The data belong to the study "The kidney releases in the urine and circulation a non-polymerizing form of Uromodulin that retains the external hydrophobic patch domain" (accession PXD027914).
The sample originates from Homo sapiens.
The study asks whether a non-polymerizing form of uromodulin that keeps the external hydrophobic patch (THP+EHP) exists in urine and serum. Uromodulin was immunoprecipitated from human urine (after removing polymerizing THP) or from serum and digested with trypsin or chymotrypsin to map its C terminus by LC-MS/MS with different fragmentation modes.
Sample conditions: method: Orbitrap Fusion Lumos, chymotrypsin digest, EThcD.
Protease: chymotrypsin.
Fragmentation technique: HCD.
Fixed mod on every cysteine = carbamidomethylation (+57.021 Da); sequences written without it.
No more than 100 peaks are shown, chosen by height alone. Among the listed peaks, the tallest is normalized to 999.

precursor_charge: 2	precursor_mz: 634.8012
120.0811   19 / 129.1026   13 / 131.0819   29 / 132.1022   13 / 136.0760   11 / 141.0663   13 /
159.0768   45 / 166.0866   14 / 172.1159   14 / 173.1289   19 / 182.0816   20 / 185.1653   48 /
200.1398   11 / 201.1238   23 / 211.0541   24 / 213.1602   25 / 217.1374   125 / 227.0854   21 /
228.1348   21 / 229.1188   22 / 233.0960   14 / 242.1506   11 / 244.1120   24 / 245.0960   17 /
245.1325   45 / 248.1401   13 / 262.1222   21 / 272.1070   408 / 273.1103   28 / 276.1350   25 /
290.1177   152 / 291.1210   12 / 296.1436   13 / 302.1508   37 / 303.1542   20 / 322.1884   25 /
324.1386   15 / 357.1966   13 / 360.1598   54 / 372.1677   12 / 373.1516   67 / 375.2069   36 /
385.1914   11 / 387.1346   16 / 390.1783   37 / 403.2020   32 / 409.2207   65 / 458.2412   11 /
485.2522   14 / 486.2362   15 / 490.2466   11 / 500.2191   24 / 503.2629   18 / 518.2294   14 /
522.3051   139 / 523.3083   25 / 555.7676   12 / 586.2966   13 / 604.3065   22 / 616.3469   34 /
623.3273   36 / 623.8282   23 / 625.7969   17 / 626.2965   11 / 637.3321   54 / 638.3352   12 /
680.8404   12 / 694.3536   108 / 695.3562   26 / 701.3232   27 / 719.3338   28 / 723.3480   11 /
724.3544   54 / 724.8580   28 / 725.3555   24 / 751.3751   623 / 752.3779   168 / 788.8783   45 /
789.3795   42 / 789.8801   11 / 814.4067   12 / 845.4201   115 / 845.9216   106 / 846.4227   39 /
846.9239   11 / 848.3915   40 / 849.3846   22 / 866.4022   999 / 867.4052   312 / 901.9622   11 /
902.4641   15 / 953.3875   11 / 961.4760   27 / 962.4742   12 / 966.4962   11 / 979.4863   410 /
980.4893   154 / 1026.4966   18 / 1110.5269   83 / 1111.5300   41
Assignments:
- y_1, 166.0866
- y_2, 322.1884
- y_3, 409.2207
- y_4, 522.3051
- y_5, 637.3321
- y_6, 694.3536
- y_7, 751.3751
- y_8, 866.4022
- y_9, 979.4863
- y_9++, 490.2466
- y_10, 1110.5269
- y_10++, 555.7676
- b_2, 159.0768
- b_3, 290.1177
- b_4, 403.2020
- b_5, 518.2294
- y_8-H2O, 848.3915
- y_9-H2O, 961.4760
- b_2-H2O, 141.0663
- b_3-H2O, 272.1070
- b_4-H2O, 385.1914
- b_5-H2O, 500.2191
- a_2, 131.0819
- a_3, 262.1222
- a_4, 375.2069
- p-H2O++, 625.7969
- int. LS-CO, 173.1289
- int. LS, 201.1238
- int. ML-CO, 217.1374
- int. LD, 229.1188
- int. TM, 233.0960
- int. ML, 245.1325
- int. MLD, 360.1598
- imm(F), 120.0811
- b_3-H2O iso1, 273.1103
- b_3 iso1, 291.1210
- y_4 iso1, 523.3083
- p-H2O++ iso1, 626.2965
- y_5 iso1, 638.3352
- y_6 iso1, 695.3562
- y_7 iso1, 752.3779
- y_8 iso1, 867.4052
- y_9-H2O iso1, 962.4742
- y_9 iso1, 980.4893
- y_10 iso1, 1111.5300
Sequence: GTMLDGGDLSRF - very strong, 99%
Mods: none
Chemical formula: C53H85N15O19S
Monoisotopic mass: 1267.5867 Da
Matched intensity: 77%
From protein: Uromodulin (UMOD, P07911)
Location: 488-499
Taxon: Homo sapiens
Termini: one end was not made by the enzyme
Residues whose order the peaks leave open: G1-T2